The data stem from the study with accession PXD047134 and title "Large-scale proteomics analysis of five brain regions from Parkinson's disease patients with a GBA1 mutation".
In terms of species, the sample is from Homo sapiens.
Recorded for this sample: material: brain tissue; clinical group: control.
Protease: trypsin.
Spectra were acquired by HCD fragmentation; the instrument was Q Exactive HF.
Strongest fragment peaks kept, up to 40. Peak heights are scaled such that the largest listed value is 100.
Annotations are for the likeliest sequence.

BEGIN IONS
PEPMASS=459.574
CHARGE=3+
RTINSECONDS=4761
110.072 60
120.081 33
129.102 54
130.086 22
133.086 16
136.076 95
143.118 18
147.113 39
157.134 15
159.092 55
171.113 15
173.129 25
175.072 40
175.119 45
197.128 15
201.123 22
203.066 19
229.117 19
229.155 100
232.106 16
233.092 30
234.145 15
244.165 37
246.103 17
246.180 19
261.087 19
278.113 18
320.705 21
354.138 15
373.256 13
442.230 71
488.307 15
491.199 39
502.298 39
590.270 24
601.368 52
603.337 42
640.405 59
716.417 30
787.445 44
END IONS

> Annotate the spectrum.
mz,ion
175.12,y1
373.26,y3
502.30,y4
601.37,y5
787.45,y6
354.14,b3
491.20,b4
246.10,b4(2+)
590.27,b5
110.07,imm H
159.09,imm W

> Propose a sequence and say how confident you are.
HSEHVWVEVVR (secure)

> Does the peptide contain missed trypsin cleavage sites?
Missed cleavages: none.